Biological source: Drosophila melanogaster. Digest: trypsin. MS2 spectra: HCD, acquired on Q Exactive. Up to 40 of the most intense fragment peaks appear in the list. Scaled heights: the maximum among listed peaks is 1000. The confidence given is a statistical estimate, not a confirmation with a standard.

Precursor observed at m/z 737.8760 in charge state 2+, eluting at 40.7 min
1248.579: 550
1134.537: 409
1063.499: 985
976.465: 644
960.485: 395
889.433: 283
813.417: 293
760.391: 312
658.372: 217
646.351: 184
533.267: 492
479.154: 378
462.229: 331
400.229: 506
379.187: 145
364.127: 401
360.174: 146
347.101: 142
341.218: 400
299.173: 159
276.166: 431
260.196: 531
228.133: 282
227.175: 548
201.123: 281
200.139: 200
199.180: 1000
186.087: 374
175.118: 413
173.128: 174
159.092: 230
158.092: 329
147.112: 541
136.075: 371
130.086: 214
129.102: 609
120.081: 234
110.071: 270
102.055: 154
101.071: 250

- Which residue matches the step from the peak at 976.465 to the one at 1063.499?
  Difference 87.034, in line with serine (S) (residue mass 87.032).

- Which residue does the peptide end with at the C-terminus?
  Arginine [R].

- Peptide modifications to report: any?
  No, none.

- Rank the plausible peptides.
  1) LLNASSENLAGETR, probability 99%

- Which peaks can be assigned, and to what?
  102.055 (imm. E) | 158.092 (y1-NH3) | 175.118 (y1) | 186.087 (internal NA) | 199.180 (a2) | 200.139 (internal LN-CO) | 227.175 (b2) | 228.133 (internal LN) | 276.166 (y2) | 299.173 (internal LNA) | 341.218 (b3) | 462.229 (y4) | 533.267 (y5) | 646.351 (y6) | 760.391 (y7) | 889.433 (y8) | 976.465 (y9) | 1063.499 (y10) | 1134.537 (y11) | 1248.579 (y12)